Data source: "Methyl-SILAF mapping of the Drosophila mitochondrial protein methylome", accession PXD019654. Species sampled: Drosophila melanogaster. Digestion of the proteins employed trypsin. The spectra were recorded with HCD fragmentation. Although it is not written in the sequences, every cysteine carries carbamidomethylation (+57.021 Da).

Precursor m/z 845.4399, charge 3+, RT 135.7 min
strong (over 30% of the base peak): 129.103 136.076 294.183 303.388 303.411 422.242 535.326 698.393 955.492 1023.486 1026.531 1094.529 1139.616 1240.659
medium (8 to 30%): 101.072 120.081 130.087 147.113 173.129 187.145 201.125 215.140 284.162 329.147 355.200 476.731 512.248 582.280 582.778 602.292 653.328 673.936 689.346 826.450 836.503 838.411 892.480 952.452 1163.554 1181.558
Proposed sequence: SLSHLDGQNAASLTLAEQYIGAFK
Match confidence: 99%
Other contenders: n/a
Modifications: none
Elemental formula: C112H176N30O37
Monoisotopic mass: 2533.2813 Da
Precursor error: +6.5 ppm
Cleavages seen: 17 of 23
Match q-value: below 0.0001
Precursor neutral mass: 2533.298 Da
Order not fixed by the main ion series: S1-L2, S3-D6, G7-Q8, G21-A22
Peak identities: 1026.531 -> y9; 422.242 -> y4; 955.492 -> y8; 136.076 -> imm(Y); 1094.529 -> b11; 1139.616 -> y10; 1240.659 -> y11; 129.103 -> y1-H2O; 698.393 -> y6; 1023.486 -> b10; 535.326 -> y5; 294.183 -> y2; 147.113 -> y1; 1163.554 -> b12-H2O; 120.081 -> imm(F); 173.129 -> a2; 512.248 -> b10 2+; 838.411 -> b8; 952.452 -> b9; 826.450 -> y7; 689.346 -> b14-H2O 2+; 187.145 -> int(LT-CO); 201.125 -> b2; 130.087 -> y1-NH3; 215.140 -> int(LT); 476.731 -> b9 2+; 653.328 -> b6; 582.778 -> b12-H2O 2+ 13C; 1181.558 -> b12; 101.072 -> imm(Q); 582.280 -> b12-H2O 2+; 329.147 -> int(AEQ)